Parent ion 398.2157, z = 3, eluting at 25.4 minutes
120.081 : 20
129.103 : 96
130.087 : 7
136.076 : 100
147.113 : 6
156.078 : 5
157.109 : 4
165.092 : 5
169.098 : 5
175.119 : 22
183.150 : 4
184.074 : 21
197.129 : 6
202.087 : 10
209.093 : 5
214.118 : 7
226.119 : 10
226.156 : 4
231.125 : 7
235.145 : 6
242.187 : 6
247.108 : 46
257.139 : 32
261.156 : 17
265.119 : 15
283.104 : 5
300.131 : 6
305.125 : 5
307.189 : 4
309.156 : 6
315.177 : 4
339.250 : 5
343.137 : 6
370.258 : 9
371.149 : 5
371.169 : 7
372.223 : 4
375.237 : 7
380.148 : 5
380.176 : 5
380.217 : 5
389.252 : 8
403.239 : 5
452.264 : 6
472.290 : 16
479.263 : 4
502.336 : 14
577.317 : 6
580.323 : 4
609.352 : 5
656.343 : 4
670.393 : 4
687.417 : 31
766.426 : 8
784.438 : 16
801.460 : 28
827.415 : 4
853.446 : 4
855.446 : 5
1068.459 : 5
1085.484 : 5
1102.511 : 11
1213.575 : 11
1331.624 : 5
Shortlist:
#1 EYVNGQLKNK (99%)
Explained intensity: 47%; Source protein: U6 snRNA-associated Sm-like protein LSm6 (LSM6, P62312); Protein positions: 50-59; Protein's organism: Homo sapiens; Observed mass: 1191.625 Da
What each peak is: [(147.113, "y1 +K"), (261.156, "y2 +N"), (389.252, "y3 +K"), (502.336, "y4 +L"), (687.417, "y6 +GQ"), (801.460, "y7 +N"), (129.103, "y1-H2O"), (130.087, "y1-NH3"), (372.223, "y3-NH3"), (307.189, "y5-NH3^2+"), (670.393, "y6-NH3"), (784.438, "y7-NH3"), (265.119, "a2"), (300.131, "internal NGQ"), (136.076, "Y immonium")]

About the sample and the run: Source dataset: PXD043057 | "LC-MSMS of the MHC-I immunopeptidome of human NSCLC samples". Sample source (organism): Homo sapiens. Conditions of this sample: material: lung tumor tissue; clinical group: non-small cell lung carcinoma; extract: MHC class I immunoprecipitation (W6/32), eluted peptides. Enzyme: none (no digestion step). Instrument for these spectra: orbitrap.